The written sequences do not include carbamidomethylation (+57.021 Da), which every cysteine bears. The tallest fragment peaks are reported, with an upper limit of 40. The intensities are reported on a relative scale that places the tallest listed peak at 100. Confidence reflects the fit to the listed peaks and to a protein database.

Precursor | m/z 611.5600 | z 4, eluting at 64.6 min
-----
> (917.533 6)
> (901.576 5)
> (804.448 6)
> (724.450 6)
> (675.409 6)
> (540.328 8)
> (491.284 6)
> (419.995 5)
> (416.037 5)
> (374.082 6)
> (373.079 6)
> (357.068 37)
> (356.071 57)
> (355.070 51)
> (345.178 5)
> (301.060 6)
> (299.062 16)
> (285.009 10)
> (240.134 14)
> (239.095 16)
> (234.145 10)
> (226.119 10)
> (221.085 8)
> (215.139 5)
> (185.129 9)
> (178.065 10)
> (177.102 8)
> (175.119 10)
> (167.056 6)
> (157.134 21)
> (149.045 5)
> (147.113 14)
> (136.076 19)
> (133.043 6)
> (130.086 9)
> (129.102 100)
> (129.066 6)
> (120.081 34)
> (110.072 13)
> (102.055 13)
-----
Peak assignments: y(1) 147.113, y(2) 234.145, y(4) 491.284, y(6) 675.409, y(7) 804.448, y(8) 917.533, y(1)-H2O 129.102, y(1)-NH3 130.086, y(3)-H2O 345.178, b(2)-H2O 240.134, a(1) 102.055, immonium F 120.081
Best match: EKNESNKSSFDKMIEAIKESK selected as M+1 (confidence 85%)
Mods: none | Calculated monoisotopic mass: 2441.2108 Da | Explained intensity: 37% | Cleavages seen: 6 of 20 | Source protein: FACT complex subunit SPT16 (SUPT16H, Q9Y5B9) | Protein positions: 109-129 | Organism: Homo sapiens | Precursor neutral mass: 2442.211 Da (M+1 peak)

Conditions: Species sampled: Homo sapiens. Experimental condition: material: peripheral blood mononuclear cells; treatment: untreated control; extract: nuclear proteins; method: Q Exactive LC-MS/MS. The digestion used trypsin. Fragmentation by HCD.